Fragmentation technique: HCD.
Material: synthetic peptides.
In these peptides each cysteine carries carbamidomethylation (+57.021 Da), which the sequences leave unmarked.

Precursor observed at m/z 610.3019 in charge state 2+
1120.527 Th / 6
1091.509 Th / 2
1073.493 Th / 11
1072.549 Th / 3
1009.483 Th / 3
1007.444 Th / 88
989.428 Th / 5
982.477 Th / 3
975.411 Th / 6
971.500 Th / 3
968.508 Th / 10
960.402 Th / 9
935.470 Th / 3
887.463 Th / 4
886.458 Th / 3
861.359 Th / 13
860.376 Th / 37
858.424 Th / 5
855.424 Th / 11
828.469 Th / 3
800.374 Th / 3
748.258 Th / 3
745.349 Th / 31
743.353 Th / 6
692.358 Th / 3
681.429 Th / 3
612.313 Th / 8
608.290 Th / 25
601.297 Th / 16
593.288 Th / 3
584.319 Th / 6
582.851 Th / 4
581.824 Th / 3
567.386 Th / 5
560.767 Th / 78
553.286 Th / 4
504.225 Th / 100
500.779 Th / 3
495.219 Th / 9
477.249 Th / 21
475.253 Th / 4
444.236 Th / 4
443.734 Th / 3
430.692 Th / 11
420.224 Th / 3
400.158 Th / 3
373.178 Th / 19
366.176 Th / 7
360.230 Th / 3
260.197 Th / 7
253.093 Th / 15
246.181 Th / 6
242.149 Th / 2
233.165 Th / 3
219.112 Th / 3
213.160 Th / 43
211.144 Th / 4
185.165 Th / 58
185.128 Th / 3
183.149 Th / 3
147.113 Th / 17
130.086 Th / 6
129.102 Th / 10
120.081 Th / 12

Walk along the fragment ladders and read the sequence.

The precursor appears at m/z 610.3019 with charge 2+; its neutral mass is 1218.589 Da.

The y series goes from the C-terminus, and its starting value is water plus a proton (19.018):
y1 147.113: +128.095 = K
y2 260.197: +113.084 = L/I
y3 420.224: +160.027 = C(+57.02)
y4 477.249: +57.025 = G
y5 608.290: +131.041 = M
y6 745.349: +137.059 = H
y7 860.376: +115.027 = D
y8 1007.444: +147.068 = F
y9 1120.527: +113.083 = L/I
Remainder from the last y ion to MH+: 99.07 = V

Reading the b ions from the N-terminus, with a proton (1.007) as the start:
b2 213.160: +212.153 = a gap (could be L/I + V, in either order)
b3 360.230: +147.070 = F
b4 475.253: +115.023 = D
b5 612.313: +137.060 = H
b6 743.353: +131.040 = M
b7 800.374: +57.021 = G
b8 960.402: +160.028 = C(+57.02)
b9 1073.493: +113.091 = L/I
What is left from the last b ion to MH+ less water: 128.09 = K

The peptide that matches is VLFDHMGCLK, with a calculated mass of 1218.589 Da. Caveat: nothing in these steps tells L from I.

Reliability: high
Assignments: imm. F (120.081), y1-H2O (129.102), y1-NH3 (130.086), y1 (147.113), a2 (185.165), b2 (213.160), int DH (253.093), y2 (260.197), b3 (360.230), y6^2+ (373.178), int FDH (400.158), y3 (420.224), y7^2+ (430.692), b4 (475.253), y4 (477.249), y8-H2O^2+ (495.219), y8^2+ (504.225), y9^2+ (560.767), a5 (584.319), prec-H2O^2+ (601.297), y5 (608.290), b5 (612.313), b6 (743.353), y6 (745.349), b7 (800.374), y7 (860.376), b8 (960.402), y8-H2O (989.428), y8 (1007.444), b9 (1073.493), y9 (1120.527)